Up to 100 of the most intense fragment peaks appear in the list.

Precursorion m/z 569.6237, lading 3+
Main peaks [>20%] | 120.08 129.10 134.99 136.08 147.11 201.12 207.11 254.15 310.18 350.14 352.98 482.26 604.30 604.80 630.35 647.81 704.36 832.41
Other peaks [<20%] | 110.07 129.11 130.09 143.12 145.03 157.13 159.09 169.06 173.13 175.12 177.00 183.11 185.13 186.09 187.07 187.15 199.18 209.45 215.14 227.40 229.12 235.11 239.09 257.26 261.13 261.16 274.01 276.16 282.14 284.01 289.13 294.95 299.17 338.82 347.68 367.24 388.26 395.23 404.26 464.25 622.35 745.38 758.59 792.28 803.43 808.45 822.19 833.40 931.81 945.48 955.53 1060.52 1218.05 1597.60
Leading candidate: Q[Deamidated]GILSFDLSDPEKEK
P(correct): 95%
Mods: deamidation on Q1 | Theoretical neutral mass: 1705.8410 Da | Mass error: +4.8 ppm | Protein: Trafficking protein particle complex subunit 11 (TRAPPC11, Q7Z392) | Location: 399-413 | Measured neutral mass: 1705.849 Da | Residues whose order the peaks leave open: Q1-G2, P11-E12
Marked peaks:
  147.11 y1
  276.16 y2
  404.26 y3
  630.35 y5
  745.38 y6
  832.41 y7
  945.48 y8
  1060.52 y9
  604.30 y10^2+
  647.81 y11^2+
  704.36 y12^2+
  187.07 b2
  129.10 y1-18
  130.09 y1-17
  464.25 y8-18^2+
  169.06 b2-18
  282.14 b3-18
  395.23 b4-18
  350.14 int. SFD
  120.08 immonium F
  604.80 y10^2+ isotope

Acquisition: Origin (species): Homo sapiens. Digestion was done with trypsin. The data were collected using HCD fragmentation.